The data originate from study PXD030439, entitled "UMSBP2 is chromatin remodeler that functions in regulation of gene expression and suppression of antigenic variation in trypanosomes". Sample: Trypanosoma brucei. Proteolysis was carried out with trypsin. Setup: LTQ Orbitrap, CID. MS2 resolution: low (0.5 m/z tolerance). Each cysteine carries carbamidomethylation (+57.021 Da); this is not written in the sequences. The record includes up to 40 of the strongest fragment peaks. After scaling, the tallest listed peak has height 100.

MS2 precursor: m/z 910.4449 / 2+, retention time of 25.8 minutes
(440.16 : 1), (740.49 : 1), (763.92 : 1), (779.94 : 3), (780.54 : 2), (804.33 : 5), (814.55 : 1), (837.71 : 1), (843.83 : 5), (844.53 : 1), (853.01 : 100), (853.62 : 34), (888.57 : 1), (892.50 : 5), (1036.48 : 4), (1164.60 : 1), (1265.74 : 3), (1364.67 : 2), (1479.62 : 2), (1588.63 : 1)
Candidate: DPKDVTKEEYASFYK
Assignment confidence: almost certain
PTMs: none | Elemental formula: C83H122N18O28 | Matched intensity: 69% | Bonds covered: 6 of 14 | Stretches of unproven order: K3-D4, E8-K15
Interpreted peaks:
  1036.48 y8
  1164.60 y9
  1265.74 y10
  1364.67 y11
  804.33 y13^2+
  853.01 y14^2+
  843.83 y14-H2O^2+